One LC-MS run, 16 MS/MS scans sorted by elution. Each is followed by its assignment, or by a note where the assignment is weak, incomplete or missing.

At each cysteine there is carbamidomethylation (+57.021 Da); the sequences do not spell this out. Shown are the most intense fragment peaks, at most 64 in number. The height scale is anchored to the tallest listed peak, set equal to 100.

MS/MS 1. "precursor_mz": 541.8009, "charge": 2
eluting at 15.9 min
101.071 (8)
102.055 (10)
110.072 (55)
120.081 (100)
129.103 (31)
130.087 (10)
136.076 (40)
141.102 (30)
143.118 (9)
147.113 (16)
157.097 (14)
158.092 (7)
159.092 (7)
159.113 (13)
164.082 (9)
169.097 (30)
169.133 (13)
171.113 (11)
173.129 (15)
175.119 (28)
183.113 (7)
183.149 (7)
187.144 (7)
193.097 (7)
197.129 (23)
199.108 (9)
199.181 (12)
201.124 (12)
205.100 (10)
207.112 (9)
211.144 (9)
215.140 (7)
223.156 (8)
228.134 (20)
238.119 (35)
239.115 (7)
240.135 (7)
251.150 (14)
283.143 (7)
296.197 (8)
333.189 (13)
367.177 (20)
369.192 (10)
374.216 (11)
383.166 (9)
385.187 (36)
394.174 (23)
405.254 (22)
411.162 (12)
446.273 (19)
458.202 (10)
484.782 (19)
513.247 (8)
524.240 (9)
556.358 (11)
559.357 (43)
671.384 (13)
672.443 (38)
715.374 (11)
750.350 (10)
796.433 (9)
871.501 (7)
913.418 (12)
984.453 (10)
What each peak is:
y(1)+: 175.119
y(3)+: 333.189
y(4)+: 446.273
y(5)+: 559.357
y(6)+: 672.443
y(7)++: 405.254
b(4)+: 411.162
y(1)-NH3+: 158.092
a(4)+: 383.166
Imm-H: 110.072
Peptide: N[Deamidated]GTHLLITGR [70%]

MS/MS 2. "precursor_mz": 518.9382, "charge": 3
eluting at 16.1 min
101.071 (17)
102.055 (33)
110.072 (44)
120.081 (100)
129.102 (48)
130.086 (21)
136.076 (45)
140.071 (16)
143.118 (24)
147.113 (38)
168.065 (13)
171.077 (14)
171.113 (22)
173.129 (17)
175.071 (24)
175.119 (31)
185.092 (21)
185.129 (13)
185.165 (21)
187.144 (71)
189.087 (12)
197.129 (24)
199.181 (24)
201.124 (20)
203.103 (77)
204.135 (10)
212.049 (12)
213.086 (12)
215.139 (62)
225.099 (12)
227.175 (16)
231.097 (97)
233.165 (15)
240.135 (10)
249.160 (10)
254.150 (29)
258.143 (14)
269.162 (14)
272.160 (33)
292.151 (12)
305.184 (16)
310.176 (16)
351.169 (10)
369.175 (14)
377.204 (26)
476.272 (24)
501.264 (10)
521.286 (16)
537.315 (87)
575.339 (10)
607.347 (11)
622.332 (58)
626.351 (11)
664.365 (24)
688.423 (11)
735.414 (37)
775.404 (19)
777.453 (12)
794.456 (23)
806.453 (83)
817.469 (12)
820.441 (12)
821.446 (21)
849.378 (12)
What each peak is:
y(1)+: 147.113
y(3)+: 377.204
y(4)+: 476.272
y(5)+: 575.339
y(6)+: 688.423
y(7)+: 817.469
y(11)++: 626.351
y(1)-H2O+: 129.102
y(1)-NH3+: 130.086
y(2)-H2O+: 258.143
b(8)-H2O+: 849.378
a(1)+: 102.055
a(2)+: 189.087
Imm-H: 110.072
Peptide: ESSPSHIELVVTEK [99%]
Mods: none
Molecular formula: C67H111N17O25
Cleavages seen: 7 of 13
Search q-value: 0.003
Termini: one end was not made by the enzyme

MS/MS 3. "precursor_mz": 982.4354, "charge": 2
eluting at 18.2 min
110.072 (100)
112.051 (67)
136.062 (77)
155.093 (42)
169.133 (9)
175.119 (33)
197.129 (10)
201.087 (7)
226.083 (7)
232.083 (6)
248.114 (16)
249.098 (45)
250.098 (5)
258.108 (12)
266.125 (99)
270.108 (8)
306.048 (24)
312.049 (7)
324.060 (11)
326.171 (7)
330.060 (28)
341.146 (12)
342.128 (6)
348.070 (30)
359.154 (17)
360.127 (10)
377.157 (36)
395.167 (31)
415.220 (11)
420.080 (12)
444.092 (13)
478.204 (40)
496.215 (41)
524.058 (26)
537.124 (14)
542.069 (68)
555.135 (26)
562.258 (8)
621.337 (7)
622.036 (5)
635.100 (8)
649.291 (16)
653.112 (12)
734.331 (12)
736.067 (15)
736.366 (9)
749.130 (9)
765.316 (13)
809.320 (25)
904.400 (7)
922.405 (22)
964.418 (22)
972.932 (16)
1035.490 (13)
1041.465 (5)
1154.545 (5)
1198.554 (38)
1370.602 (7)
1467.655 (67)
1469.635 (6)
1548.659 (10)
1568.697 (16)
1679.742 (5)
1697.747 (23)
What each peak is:
y(1)+: 175.119
y(5)+: 562.258
y(6)+: 649.291
y(7)+: 809.320
y(8)+: 922.405
y(9)+: 1035.490
y(10)+: 1198.554
y(12)+: 1370.602
y(13)+: 1467.655
y(13)++: 734.331
y(14)+: 1568.697
y(15)+: 1697.747
b(2)+: 266.125
b(3)+: 395.167
b(4)+: 496.215
b(7)+: 765.316
b(9)+: 1041.465
b(10)+: 1154.545
y(8)-H2O+: 904.400
y(15)-H2O+: 1679.742
b(2)-H2O+: 248.114
b(2)-NH3+: 249.098
b(3)-H2O+: 377.157
b(4)-H2O+: 478.204
precursor-H2O++: 972.932
int. QE: 258.108
int. PGD: 270.108
int. QET-H2O: 341.146
int. QET: 359.154
Imm-H: 110.072
Peptide: HQETPGDYLLCSGSQDR at M+1 [99%]
Mods: only the fixed ones
Molecular formula: C80H123N25O31S
Cleavages seen: 11 of 16
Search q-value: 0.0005

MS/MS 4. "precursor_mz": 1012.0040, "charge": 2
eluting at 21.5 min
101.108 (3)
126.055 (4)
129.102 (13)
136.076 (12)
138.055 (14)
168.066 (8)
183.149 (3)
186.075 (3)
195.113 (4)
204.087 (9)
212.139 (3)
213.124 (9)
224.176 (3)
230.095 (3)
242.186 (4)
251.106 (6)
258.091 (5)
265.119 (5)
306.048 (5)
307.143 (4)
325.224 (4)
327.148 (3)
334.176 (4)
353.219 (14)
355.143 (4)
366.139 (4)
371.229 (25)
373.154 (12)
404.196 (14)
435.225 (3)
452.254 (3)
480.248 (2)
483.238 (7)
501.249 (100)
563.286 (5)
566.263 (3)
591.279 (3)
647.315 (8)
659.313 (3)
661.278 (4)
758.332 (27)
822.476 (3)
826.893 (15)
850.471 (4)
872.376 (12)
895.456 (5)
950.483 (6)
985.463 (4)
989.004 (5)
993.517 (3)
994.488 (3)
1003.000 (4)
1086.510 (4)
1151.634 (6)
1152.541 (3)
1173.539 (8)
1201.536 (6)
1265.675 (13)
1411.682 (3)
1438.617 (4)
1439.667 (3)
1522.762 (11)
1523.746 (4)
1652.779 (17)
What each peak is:
y(2)+: 307.143
y(3)+: 404.196
y(4)+: 501.249
y(5)+: 661.278
y(6)+: 758.332
y(7)+: 872.376
y(8)+: 985.463
y(9)+: 1086.510
y(10)+: 1201.536
y(12)+: 1411.682
y(15)+: 1652.779
y(15)++: 826.893
b(2)+: 242.186
b(3)+: 371.229
b(8)+: 822.476
b(11)+: 1151.634
b(12)+: 1265.675
b(14)+: 1522.762
y(1)-H2O+: 129.102
y(4)-H2O+: 483.238
b(2)-H2O+: 224.176
b(3)-H2O+: 353.219
a(1)+: 101.108
precursor-H2O++: 1003.000
int. PP: 195.113
int. PC-CO: 230.095
int. PC: 258.091
int. PCP: 355.143
int. PSGPI: 452.254
Peptide: KLEPSGPIS[Formyl]TINPCPPCK [75%]; else KLEPS[Formyl]GPISTINPCPPCK [10%]
Localization is not certain.

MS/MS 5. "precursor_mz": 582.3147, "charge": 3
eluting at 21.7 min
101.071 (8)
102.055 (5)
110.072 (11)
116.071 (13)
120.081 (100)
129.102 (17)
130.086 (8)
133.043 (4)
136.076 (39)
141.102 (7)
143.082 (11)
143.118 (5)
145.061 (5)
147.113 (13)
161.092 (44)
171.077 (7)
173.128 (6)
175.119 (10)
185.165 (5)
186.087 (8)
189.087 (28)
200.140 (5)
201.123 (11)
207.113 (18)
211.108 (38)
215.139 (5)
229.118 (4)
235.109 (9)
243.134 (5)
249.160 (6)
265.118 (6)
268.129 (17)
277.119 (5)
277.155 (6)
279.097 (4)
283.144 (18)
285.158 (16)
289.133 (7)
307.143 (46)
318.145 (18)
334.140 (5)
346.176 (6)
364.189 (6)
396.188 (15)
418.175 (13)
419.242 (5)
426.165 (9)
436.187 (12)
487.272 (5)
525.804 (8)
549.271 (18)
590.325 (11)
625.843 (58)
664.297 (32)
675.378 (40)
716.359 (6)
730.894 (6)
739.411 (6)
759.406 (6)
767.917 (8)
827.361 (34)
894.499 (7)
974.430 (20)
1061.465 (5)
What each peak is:
y(1)+: 175.119
y(3)+: 419.242
y(7)+: 894.499
y(8)++: 525.804
y(9)++: 590.325
y(10)++: 625.843
y(11)++: 675.378
y(12)++: 739.411
y(13)++: 767.917
b(2)+: 211.108
b(3)+: 268.129
b(4)+: 396.188
y(2)-NH3+: 289.133
y(12)-NH3++: 730.894
y(13)-NH3++: 759.406
b(6)-NH3+: 549.271
int. GQV: 285.158
Imm-Q: 101.071
Imm-E: 102.055
Imm-H: 110.072
Peptide: IN[Ammonia-loss]GQVAERPQHLIMR [70%]

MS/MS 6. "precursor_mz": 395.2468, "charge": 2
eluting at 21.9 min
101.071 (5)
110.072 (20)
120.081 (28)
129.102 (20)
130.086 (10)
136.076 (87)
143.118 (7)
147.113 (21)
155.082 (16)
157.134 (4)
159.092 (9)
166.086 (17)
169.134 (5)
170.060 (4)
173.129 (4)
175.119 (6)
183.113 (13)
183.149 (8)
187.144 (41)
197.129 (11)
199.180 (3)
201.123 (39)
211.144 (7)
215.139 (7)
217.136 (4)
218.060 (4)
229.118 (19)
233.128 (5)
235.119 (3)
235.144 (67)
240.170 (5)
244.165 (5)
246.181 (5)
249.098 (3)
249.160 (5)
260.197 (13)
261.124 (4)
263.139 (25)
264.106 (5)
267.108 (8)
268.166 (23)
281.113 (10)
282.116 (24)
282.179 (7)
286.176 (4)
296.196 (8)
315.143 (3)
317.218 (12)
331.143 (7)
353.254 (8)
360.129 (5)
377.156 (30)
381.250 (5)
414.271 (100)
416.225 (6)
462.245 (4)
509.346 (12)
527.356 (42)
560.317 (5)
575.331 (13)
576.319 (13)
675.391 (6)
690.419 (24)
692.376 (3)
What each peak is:
y(1)+: 147.113
y(2)+: 260.197
y(3)+: 317.218
y(4)+: 414.271
y(5)+: 527.356
y(6)+: 690.419
b(2)+: 263.139
y(1)-H2O+: 129.102
y(1)-NH3+: 130.086
a(2)+: 235.144
int. PG: 155.082
int. LP-CO: 183.149
int. LP: 211.144
int. LPG: 268.166
int. LPGL: 381.250
Imm-Y: 136.076
Peptide: VYLPGLK [99%]
Mods: none
Molecular formula: C39H64N8O9
Cleavages seen: 6 of 6
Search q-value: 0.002
Termini: one end was not made by the enzyme

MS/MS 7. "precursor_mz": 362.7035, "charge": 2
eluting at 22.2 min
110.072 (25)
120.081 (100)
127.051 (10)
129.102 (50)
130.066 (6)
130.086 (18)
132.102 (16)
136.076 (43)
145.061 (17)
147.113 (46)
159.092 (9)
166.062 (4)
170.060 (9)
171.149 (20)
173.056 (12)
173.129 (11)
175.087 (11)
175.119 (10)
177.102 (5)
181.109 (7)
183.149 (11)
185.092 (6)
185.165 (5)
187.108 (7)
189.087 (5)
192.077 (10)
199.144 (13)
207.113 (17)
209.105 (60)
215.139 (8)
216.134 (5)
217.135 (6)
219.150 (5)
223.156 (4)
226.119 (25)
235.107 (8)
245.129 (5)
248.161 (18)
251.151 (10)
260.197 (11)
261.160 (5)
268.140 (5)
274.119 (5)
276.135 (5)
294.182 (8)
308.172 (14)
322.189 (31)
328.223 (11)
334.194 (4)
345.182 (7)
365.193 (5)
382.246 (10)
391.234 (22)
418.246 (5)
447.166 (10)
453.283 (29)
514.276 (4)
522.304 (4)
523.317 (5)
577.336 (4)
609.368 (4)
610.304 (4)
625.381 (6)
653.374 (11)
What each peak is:
y(1)+: 132.102
y(3)+: 382.246
y(4)+: 453.283
y(6)+: 609.368
b(2)+: 173.056
a(2)+: 145.061
Imm-H: 110.072
Peptide: DGVAHLL [75%]

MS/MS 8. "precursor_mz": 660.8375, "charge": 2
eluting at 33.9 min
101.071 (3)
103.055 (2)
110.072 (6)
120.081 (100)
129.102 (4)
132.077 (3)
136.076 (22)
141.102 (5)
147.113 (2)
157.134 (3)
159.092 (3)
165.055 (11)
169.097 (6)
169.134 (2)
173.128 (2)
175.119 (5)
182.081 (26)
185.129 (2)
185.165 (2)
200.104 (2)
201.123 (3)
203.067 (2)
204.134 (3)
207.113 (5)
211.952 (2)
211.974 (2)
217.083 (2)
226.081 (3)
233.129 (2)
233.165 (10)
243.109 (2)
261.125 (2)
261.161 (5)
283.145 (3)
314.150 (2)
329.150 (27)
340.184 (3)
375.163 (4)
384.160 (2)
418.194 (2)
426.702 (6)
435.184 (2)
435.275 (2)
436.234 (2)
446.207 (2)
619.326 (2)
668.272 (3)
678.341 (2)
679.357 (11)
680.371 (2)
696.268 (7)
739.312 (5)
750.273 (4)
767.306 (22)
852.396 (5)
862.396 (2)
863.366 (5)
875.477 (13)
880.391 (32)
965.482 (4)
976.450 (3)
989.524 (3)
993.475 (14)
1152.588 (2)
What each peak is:
y(1)+: 175.119
y(5)+: 679.357
y(5)++: 340.184
y(7)+: 875.477
y(8)+: 989.524
y(9)+: 1152.588
b(2)+: 169.097
b(4)+: 446.207
b(3)-H2O+: 314.150
b(9)-H2O+: 965.482
a(2)+: 141.102
Imm-F: 120.081
Imm-Y: 136.076
Peptide: APYNPVPPFYR [50%]

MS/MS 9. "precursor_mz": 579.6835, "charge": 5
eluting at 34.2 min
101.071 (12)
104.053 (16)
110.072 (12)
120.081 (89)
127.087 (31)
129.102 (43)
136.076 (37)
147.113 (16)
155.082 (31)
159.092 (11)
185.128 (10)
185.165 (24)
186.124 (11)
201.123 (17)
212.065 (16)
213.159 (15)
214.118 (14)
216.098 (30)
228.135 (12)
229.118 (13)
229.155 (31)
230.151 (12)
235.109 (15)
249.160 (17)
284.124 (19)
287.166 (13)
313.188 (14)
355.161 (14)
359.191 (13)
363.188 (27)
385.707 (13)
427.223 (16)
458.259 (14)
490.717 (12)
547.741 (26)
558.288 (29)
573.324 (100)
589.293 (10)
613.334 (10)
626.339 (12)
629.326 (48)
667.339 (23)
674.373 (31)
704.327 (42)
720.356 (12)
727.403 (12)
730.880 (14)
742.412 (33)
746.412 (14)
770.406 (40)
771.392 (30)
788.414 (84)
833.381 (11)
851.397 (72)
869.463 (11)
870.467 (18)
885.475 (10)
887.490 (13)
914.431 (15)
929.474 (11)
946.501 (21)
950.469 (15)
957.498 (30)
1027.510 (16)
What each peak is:
y(1)+: 147.113
y(7)+: 788.414
y(8)+: 885.475
y(17)++: 957.498
b(6)+: 589.293
b(9)++: 490.717
b(10)++: 547.741
y(1)-H2O+: 129.102
y(2)-H2O+: 186.124
y(7)-H2O+: 770.406
y(7)-NH3+: 771.392
y(7)-H2O++: 385.707
Imm-M: 104.053
Imm-H: 110.072
Imm-Y: 136.076
Imm-W: 159.092
Peptide: TGHGHVNYNNIPSVMYSHPEVAWVGK at M+1 [35%]

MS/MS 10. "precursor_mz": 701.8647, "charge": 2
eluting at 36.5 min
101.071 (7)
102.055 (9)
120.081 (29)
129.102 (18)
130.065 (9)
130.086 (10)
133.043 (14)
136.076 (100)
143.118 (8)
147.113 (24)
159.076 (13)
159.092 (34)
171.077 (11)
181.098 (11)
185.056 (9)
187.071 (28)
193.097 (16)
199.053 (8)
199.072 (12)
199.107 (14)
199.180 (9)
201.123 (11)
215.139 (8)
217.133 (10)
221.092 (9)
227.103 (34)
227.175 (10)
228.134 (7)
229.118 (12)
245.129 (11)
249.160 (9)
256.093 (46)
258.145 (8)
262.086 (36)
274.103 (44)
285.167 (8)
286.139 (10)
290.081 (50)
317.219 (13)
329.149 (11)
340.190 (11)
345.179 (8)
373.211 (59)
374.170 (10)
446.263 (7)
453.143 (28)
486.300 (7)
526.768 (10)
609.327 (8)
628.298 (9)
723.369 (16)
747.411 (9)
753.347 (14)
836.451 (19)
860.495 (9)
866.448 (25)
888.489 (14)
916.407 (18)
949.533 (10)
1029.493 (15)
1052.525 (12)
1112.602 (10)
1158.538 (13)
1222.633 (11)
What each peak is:
y(1)+: 147.113
y(3)+: 373.211
y(4)+: 486.300
y(6)+: 747.411
y(7)+: 860.495
b(2)+: 187.071
b(3)+: 286.139
y(1)-H2O+: 129.102
y(1)-NH3+: 130.086
b(7)-NH3+: 753.347
a(2)+: 159.076
a(3)+: 258.145
int. LPE: 340.190
Imm-Q: 101.071
Imm-E: 102.055
Imm-F: 120.081
Peptide: GEVEQINFLPEK [99%]
Mods: none
Molecular formula: C63H99N15O21
Cleavages seen: 7 of 11
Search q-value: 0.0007
Termini: one end was not made by the enzyme

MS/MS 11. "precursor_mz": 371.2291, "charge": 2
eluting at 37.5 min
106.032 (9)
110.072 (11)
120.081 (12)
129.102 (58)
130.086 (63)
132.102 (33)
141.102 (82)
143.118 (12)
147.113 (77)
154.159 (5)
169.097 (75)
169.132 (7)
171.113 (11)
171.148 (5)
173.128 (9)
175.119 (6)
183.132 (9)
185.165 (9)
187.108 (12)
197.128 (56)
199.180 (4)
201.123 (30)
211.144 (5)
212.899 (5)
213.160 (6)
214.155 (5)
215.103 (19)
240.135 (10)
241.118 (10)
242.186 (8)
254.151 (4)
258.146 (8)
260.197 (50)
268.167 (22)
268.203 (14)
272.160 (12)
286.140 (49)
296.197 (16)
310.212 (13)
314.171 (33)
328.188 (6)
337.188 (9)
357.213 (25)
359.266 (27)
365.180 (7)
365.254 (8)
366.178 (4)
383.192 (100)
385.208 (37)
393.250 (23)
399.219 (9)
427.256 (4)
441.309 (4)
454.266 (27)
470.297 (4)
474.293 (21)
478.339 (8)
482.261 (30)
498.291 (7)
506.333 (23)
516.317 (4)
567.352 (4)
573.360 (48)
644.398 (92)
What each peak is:
y(1)+: 147.113
y(2)+: 260.197
y(3)+: 359.266
y(4)+: 474.293
y(5)+: 573.360
y(6)+: 644.398
b(2)+: 169.097
b(3)+: 268.167
b(4)+: 383.192
b(5)+: 482.261
y(1)-H2O+: 129.102
y(1)-NH3+: 130.086
y(2)-H2O+: 242.186
b(4)-H2O+: 365.180
a(2)+: 141.102
a(5)+: 454.266
int. AV-CO: 143.118
int. AV: 171.113
int. VL-CO: 185.165
int. VD-CO: 187.108
int. VL: 213.160
int. VD: 215.103
int. AVD: 286.140
int. VDV: 314.171
int. DVL: 328.188
int. AVDV: 385.208
int. VDVL: 427.256
Peptide: PAVDVLK [99%]
Mods: none
Molecular formula: C34H60N8O10
Cleavages seen: 6 of 6
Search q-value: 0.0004
Termini: one end was not made by the enzyme

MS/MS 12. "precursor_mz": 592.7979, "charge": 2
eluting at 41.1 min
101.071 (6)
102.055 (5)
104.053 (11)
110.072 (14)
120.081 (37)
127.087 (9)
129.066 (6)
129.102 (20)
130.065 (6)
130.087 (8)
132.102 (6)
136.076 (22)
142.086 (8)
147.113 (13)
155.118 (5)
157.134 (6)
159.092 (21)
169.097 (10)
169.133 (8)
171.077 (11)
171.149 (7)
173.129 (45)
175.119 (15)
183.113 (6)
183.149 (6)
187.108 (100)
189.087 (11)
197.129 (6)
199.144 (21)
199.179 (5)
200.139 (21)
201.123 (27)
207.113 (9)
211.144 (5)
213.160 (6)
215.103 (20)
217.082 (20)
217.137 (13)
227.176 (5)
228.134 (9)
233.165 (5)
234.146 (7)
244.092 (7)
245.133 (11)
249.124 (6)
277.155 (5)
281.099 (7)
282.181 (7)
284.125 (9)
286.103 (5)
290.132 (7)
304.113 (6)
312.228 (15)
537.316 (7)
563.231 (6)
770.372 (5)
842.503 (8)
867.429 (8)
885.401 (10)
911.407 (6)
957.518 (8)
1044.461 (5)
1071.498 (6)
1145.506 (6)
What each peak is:
y(1)+: 147.113
y(6)+: 770.372
y(7)+: 885.401
y(9)+: 1071.498
b(2)+: 201.123
y(1)-H2O+: 129.102
y(1)-NH3+: 130.087
b(2)-H2O+: 183.113
b(3)-H2O+: 282.181
a(2)+: 173.129
Imm-M: 104.053
Imm-Y: 136.076
Peptide: LSVDYTDIMK [90%]
Mods: none
Molecular formula: C52H85N11O18S
Cleavages seen: 5 of 9
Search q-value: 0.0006
Termini: one end was not made by the enzyme

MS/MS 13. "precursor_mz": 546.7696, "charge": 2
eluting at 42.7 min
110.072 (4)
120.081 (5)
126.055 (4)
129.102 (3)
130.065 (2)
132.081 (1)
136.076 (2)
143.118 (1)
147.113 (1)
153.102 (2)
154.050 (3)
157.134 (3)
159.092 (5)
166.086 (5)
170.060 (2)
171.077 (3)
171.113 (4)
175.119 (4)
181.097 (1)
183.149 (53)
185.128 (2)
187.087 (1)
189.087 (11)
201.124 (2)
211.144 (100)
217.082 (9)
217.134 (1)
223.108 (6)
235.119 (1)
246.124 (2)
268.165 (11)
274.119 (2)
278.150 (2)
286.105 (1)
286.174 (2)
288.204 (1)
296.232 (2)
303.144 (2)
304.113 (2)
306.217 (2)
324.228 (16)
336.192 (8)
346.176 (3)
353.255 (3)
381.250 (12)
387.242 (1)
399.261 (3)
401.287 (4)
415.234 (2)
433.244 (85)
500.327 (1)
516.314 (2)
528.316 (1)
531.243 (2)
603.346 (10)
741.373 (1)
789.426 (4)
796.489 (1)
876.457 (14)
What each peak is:
y(1)+: 175.119
y(2)+: 288.204
y(3)+: 401.287
y(4)+: 516.314
y(5)+: 603.346
y(6)+: 789.426
y(7)+: 876.457
b(2)+: 217.082
b(3)+: 304.113
b(3)-H2O+: 286.105
a(2)+: 189.087
Imm-W: 159.092
Peptide: SESWSDLLR [95%]
Mods: none
Molecular formula: C47H73N13O17
Cleavages seen: 7 of 8
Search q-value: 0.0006

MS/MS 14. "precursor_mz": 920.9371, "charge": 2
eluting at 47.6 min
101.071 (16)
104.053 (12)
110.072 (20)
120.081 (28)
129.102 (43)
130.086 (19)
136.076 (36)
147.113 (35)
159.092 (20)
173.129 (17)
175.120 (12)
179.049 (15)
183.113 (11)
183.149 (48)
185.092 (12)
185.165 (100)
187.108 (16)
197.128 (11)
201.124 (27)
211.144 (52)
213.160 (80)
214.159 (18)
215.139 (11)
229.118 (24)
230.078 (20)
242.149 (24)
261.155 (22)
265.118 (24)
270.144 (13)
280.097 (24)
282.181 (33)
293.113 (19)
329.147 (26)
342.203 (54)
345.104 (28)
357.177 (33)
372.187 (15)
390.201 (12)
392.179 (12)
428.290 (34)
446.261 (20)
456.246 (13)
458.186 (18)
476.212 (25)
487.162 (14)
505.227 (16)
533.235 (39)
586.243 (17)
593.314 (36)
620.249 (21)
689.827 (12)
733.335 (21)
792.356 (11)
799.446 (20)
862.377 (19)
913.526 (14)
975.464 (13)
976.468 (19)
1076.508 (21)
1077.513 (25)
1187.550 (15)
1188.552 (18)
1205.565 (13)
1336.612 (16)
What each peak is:
y(1)+: 147.113
y(2)+: 261.155
y(3)+: 390.201
y(4)+: 505.227
y(5)+: 620.249
y(6)+: 733.335
y(7)+: 862.377
y(8)+: 975.464
y(9)+: 1076.508
b(2)+: 213.160
b(3)+: 342.203
y(1)-H2O+: 129.102
y(1)-NH3+: 130.086
y(3)-H2O+: 372.187
y(10)-NH3+: 1187.550
a(2)+: 185.165
int. VEY: 392.179
Imm-Q: 101.071
Imm-M: 104.053
Imm-Y: 136.076
y(8)+ iso1: 976.468
y(9)+ iso1: 1077.513
y(10)-NH3+ iso1: 1188.552
Peptide: IVEYMQTLELDDENK at M+1 [50%]; else IVEYMQ[Deamidated]TLELDDENK [45%]
Deamidation and a 13C precursor both add about 1 Da.

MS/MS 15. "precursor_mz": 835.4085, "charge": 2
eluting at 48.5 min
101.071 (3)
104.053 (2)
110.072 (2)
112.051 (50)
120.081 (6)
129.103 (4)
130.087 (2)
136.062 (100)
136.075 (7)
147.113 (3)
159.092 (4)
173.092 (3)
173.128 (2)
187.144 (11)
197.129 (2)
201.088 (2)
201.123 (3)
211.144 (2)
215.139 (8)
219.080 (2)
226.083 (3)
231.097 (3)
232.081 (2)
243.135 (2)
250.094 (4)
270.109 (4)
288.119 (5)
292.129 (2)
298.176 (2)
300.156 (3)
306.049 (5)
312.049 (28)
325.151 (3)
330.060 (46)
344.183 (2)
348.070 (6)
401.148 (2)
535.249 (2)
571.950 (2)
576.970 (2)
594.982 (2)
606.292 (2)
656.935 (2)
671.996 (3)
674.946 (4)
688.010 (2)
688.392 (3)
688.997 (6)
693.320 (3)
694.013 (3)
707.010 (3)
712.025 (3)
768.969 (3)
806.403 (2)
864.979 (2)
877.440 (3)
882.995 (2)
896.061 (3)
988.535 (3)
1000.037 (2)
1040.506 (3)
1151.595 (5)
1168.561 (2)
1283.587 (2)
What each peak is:
y(1)+: 147.113
y(4)+: 535.249
y(5)+: 606.292
y(6)+: 693.320
y(7)+: 806.403
y(8)+: 877.440
y(9)+: 1040.506
y(11)+: 1168.561
y(12)+: 1283.587
b(2)+: 215.139
y(1)-H2O+: 129.103
y(1)-NH3+: 130.087
b(2)-H2O+: 197.129
b(3)-H2O+: 298.176
a(2)+: 187.144
Imm-Y: 136.075
Imm-W: 159.092
Peptide: TLTADGAYALSASWDK [90%]
Mods: none
Molecular formula: C74H112N18O26
Cleavages seen: 10 of 15
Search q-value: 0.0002
Termini: one end was not made by the enzyme

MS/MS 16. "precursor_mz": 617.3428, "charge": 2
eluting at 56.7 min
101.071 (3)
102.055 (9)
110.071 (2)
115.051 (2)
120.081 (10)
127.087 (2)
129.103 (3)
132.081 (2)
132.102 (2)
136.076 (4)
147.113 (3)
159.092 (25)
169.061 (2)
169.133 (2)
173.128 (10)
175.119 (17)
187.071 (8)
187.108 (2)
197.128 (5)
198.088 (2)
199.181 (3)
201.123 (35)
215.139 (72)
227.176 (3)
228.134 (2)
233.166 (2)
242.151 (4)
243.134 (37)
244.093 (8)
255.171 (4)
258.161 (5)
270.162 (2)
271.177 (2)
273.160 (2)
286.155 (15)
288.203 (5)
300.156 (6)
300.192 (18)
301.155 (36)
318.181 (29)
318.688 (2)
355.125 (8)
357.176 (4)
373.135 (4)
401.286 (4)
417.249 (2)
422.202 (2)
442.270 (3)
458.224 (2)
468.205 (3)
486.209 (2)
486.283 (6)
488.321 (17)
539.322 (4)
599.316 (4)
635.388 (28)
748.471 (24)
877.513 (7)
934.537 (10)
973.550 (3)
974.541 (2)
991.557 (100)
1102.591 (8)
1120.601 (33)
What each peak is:
y(1)+: 175.119
y(2)+: 288.203
y(3)+: 401.286
y(4)+: 488.321
y(5)+: 635.388
y(6)+: 748.471
y(7)+: 877.513
y(8)+: 934.537
y(9)+: 991.557
y(10)+: 1120.601
b(2)+: 243.134
b(3)+: 300.156
b(4)+: 357.176
y(2)-NH3+: 271.177
y(9)-H2O+: 973.550
y(10)-H2O+: 1102.591
b(5)-H2O+: 468.205
a(2)+: 215.139
int. GG: 115.051
int. EG-H2O: 169.061
int. SL-CO: 173.128
int. EG: 187.071
int. LL-CO: 199.181
int. SL: 201.123
int. LL: 227.176
int. EGG: 244.093
int. EGGE: 373.135
Imm-E: 102.055
Imm-F: 120.081
Peptide: IEGGELFSLLR [99%]
Mods: none
Molecular formula: C56H92N14O17
Cleavages seen: 10 of 10
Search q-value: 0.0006
Termini: one end was not made by the enzyme

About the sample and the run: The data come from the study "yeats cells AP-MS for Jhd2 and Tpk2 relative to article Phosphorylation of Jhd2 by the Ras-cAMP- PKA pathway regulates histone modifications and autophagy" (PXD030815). This one is from Saccharomyces cerevisiae. The study asks how glucose availability, via the Ras-cAMP-PKA pathway, regulates histone H3K4 trimethylation through phosphorylation of the demethylase Jhd2 by the PKA subunit Tpk2. Affinity purification-mass spectrometry of tagged Jhd2 and Tpk2 from yeast was used to find interacting proteins and to map Jhd2 phosphorylation sites (S321, S340). Yeast grown in YPD to OD600 1.0; bead-beater lysis; anti-FLAG or IgG bead pull-down of tagged bait; on-bead reduction, alkylation, trypsin digestion; C18 desalting; nanoLC (PepMap C18, 70 min gradient) on Q Exactive HF, DDA; Proteome Discoverer search with phosphosites. The sample was digested using trypsin. Mass spectrometer: Q Exactive HF. Fragmentation method: HCD.